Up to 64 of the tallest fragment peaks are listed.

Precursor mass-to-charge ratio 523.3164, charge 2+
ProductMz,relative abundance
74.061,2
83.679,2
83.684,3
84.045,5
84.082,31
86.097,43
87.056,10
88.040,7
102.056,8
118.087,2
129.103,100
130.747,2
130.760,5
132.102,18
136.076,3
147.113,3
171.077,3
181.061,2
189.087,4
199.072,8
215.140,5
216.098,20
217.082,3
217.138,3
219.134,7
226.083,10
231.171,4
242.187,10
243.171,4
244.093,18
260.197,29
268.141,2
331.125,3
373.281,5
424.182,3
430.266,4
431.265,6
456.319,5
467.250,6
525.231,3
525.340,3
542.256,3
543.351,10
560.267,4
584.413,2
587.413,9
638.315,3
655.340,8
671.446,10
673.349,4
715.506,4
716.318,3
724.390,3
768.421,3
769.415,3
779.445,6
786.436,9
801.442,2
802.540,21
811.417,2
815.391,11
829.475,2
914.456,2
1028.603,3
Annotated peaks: 132.102 (y(1)), 260.197 (y(2)), 373.281 (y(3)), 587.413 (y(5)), 715.506 (y(6)), 802.540 (y(7)), 244.093 (b(2)), 331.125 (b(3)), 560.267 (b(5)), 673.349 (b(6)), 786.436 (b(7)), 242.187 (y(2)-H2O), 243.171 (y(2)-NH3), 226.083 (b(2)-H2O), 542.256 (b(5)-H2O), 655.340 (b(6)-H2O), 768.421 (b(7)-H2O), 769.415 (b(7)-NH3), 87.056 (a(1)), 216.098 (a(2)), 189.087 (internal ES-CO), 199.072 (internal ES-H2O), 215.140 (internal TI), 217.082 (internal ES), 430.266 (internal SKTI), 456.319 (internal KTIL), 74.061 (imm T), 84.045 (imm E-H2O), 84.082 (imm K-NH3), 86.097 (imm L/I), 102.056 (imm E)
First choice: NESKTILKL
Assignment confidence: high, 99%
Other contenders: none
PTMs: none
Elemental formula: C46H84N12O15
Precursor error: +0.3 ppm
Bonds covered: 7 of 8
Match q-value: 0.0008
Residues the ladder does not order: N1-E2

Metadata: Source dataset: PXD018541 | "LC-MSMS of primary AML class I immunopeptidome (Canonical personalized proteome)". The biological source of the sample is Homo sapiens. No protease was added before measurement. The measurements were made on Q Exactive HF.